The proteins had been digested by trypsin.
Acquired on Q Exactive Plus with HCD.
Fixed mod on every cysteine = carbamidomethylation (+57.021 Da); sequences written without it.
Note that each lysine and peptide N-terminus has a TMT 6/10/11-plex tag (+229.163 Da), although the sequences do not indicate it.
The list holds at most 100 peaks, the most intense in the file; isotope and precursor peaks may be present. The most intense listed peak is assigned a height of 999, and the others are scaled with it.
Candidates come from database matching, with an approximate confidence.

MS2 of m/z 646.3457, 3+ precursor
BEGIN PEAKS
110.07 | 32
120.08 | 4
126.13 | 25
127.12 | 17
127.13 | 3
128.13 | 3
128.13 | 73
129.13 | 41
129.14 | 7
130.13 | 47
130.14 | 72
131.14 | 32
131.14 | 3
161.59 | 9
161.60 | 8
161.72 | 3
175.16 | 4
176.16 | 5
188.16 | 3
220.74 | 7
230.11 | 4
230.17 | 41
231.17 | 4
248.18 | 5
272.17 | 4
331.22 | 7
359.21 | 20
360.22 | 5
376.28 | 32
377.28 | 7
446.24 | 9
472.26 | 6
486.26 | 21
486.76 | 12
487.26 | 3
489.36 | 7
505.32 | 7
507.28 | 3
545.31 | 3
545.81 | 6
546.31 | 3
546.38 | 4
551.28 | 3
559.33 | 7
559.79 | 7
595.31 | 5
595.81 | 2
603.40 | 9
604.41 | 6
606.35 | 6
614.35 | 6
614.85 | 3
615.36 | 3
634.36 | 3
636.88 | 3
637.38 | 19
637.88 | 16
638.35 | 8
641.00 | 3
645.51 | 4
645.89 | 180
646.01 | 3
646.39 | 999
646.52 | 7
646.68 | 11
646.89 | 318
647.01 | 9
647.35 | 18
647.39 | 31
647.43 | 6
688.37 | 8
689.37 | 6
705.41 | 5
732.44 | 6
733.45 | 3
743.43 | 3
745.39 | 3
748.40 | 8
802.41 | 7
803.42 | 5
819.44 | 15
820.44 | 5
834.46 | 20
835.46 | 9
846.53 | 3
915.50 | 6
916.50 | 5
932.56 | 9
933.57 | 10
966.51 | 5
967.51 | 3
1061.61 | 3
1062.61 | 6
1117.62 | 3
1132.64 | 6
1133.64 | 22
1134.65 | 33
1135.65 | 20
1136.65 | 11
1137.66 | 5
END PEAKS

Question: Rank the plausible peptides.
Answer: NYVVEHFANEEK (99%)

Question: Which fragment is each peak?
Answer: 110.07 H immonium, 120.08 F immonium, 126.13 tag reporter, 127.12 tag reporter, 127.13 tag reporter, 128.13 tag reporter, 128.13 tag reporter, 129.13 tag reporter, 129.14 tag reporter, 130.13 tag reporter, 130.14 tag reporter, 131.14 tag reporter, 131.14 tag reporter, 230.17 tag ion, 231.17 tag ion isotope, 376.28 y1, 377.28 y1 isotope, 486.26 b6++, 486.76 b6++ isotope, 487.26 b6++ 2nd isotope, 505.32 y2, 507.28 b2, 551.28 b7-NH3++, 559.79 b7++, 595.31 b8++, 595.81 b8++ isotope, 606.35 b3, 634.36 y3, 705.41 b4, 748.40 y4, 802.41 y5-NH3, 803.42 y5-NH3 isotope, 819.44 y5, 820.44 y5 isotope, 834.46 b5, 835.46 b5 isotope, 966.51 y6, 967.51 y6 isotope
Probably mixed in: ESLADGIK, 2+, precursor 645.89. Ions: 446.24 b2, 489.36 y2, 546.38 y3, 559.33 b3, 732.44 y5, 745.39 b5, 915.50 b7, 932.56 y7